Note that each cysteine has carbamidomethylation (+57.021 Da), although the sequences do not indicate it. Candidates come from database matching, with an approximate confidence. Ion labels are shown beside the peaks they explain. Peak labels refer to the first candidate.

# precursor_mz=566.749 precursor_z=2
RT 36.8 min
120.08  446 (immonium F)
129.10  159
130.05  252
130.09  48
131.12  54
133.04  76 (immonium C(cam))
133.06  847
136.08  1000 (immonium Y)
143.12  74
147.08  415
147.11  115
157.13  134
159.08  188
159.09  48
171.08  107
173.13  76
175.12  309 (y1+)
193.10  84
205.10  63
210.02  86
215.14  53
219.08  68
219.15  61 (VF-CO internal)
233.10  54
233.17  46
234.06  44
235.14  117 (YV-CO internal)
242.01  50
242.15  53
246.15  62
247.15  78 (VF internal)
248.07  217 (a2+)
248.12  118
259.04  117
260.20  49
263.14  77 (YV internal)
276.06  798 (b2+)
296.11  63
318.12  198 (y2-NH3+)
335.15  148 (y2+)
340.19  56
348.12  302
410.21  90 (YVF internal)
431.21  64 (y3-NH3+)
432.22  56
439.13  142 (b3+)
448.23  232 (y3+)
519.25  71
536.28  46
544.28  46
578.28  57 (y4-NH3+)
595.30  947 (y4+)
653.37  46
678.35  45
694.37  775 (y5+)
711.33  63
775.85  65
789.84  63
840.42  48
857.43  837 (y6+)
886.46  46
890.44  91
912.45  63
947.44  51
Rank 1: DCYVFLCR (0.99)
PTMs: only the fixed ones
Intensity explained: 59%
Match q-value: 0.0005
Measured neutral mass: 1131.483 Da
Order not shown by the fragments: D1-C2

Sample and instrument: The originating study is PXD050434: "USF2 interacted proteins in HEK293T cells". The sample was obtained from Homo sapiens. GFP-USF2 overexpressed in HEK293T; GFP-Trap magnetic bead pull-down; eluates purified and analysed by LC-MS/MS on an Orbitrap Exploris 240. Sample details: strain: HEK293T; material: cells; genotype: overexpression of GFP-USF2; treatment: GFP-Trap pull-down (bait GFP-USF2); extract: GFP-Trap eluate. Protease for the digest: trypsin. Fragmentation was carried out by HCD, with Orbitrap Exploris 240 as the instrument.